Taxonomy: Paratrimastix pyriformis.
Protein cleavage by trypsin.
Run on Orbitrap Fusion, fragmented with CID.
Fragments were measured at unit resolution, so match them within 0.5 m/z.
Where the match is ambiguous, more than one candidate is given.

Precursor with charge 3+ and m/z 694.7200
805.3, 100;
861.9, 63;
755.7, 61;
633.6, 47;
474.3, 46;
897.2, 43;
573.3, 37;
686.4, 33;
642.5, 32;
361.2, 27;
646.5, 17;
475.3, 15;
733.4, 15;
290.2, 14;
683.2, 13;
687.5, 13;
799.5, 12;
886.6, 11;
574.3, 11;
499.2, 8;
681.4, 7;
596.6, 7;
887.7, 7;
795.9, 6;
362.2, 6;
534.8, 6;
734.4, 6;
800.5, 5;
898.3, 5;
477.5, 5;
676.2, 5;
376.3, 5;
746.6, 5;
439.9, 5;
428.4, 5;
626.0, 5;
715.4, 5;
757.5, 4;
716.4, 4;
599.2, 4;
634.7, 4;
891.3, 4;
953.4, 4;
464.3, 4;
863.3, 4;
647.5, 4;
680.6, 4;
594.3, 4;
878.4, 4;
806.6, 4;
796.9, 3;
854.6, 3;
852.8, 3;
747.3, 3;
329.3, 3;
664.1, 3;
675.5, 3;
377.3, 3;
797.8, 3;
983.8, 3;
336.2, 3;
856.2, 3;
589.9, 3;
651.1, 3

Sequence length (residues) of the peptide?
17 amino acid residues.

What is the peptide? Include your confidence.
[TMT6plex]-VVAFSYGDQSLLVIADR [very high]

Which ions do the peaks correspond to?
290.2 y2, 329.3 b1, 361.2 y3, 362.2 y3 M+1, 428.4 b2, 474.3 y4, 475.3 y4 M+1, 534.8 b8^2, 573.3 y5, 574.3 y5 M+1, 633.6 b10-18^2, 642.5 b10^2, 646.5 b4, 647.5 b4 M+1, 675.5 y12^2, 686.4 y6, 687.5 y6 M+1, 733.4 b5, 734.4 b5 M+1, 755.7 b12^2, 799.5 y7, 800.5 y7 M+1, 805.3 b13^2, 861.9 b14^2, 886.6 y8, 887.7 y8 M+1, 897.2 b15^2